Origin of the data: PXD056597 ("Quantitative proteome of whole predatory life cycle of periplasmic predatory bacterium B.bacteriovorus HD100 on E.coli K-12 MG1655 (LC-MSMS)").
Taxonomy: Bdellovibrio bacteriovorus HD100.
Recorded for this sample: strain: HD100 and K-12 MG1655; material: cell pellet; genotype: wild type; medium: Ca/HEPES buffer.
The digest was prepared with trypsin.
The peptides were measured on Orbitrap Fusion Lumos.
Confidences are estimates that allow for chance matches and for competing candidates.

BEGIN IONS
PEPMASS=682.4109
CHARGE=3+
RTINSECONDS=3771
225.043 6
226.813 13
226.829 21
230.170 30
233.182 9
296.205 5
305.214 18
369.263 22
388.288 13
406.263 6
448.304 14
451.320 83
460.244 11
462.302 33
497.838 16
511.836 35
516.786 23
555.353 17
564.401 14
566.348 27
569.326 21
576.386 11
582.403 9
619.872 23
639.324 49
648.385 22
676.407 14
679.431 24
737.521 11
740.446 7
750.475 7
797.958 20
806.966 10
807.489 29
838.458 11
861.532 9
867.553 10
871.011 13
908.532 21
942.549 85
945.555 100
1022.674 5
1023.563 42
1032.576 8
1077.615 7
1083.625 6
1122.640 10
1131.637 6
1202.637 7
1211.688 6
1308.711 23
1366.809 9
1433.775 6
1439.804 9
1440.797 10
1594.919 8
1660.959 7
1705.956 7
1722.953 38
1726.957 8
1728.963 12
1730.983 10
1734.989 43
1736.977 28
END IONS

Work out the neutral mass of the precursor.
The calculation (m/z − 1.00728) × 3 returns 2044.211 Da.

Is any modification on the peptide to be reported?
Yes, list a TMTpro tag on the N-terminus, a TMTpro tag on K1 and a TMTpro tag on K10.

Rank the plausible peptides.
1. [TMTpro]-K[TMTpro]WVSEGALDK[TMTpro] (very high, 99%)

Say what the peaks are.
305.214 is tag ion | 369.263 is b_1++ | 451.320 is y_1 | 462.302 is b_2++ | 511.836 is b_3++ | 555.353 is b_4++ | 566.348 is y_2 | 619.872 is b_5++ | 648.385 is b_6++ | 676.407 is precursor-H2O+++ | 679.431 is y_3 | 737.521 is b_1 | 740.446 is b_8++ | 750.475 is y_4 | 797.958 is b_9++ | 807.489 is y_5 | 1022.674 is b_3 | 1023.563 is y_7 | 1122.640 is y_8 | 1308.711 is y_9 | 1366.809 is b_7 | 1594.919 is b_9

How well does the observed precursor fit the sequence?
m/z calculated: 682.4119. Resulting error: -1.5 ppm.

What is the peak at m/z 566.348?
Assignment for m/z 566.348: y_2, i.e. the last 2 residues (DK), charge 1+.

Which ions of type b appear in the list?
b1, b2, b3, b4, b5, b6, b7, b8 and b9.